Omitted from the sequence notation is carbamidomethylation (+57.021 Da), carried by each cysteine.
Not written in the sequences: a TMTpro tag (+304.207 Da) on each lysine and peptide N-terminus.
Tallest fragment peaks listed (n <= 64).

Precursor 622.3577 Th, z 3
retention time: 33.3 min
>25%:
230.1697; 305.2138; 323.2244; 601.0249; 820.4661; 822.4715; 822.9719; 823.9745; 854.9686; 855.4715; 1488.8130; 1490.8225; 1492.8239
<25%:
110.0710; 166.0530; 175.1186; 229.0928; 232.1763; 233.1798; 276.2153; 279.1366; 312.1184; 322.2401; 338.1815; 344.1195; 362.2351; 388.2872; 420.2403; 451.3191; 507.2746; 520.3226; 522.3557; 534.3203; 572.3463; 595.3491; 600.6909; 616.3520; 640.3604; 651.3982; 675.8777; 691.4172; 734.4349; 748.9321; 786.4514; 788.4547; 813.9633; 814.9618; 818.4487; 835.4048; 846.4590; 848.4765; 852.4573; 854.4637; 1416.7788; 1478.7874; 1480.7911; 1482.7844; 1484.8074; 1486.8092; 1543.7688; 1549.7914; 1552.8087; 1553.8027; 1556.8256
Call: DTKNM[Oxidation]EAK, probability 0.90
Modified residues: oxidation on M5 | Bonds covered: 5 of 7 | Protein: Myosin light chain kinase, smooth muscle (MYLK, Q15746) | Observed mass: 1864.051 Da | Stretches of unproven order: T2-N4
Explained peaks: y1 +K 451.3191; y2 +A 522.3557; y3 +E 651.3982; b1 +D 420.2403; b4 2+ +TKN 534.3203; y4-CH4SO 734.4349; y5-CH4SO 848.4765; precursor-CH4SO 3+ 601.0249; precursor-H2O 3+ 616.3520; cleaved tag 305.2138

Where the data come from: Organism(s): Homo sapiens. The digestion used trypsin. Setup: Orbitrap Exploris 480, HCD.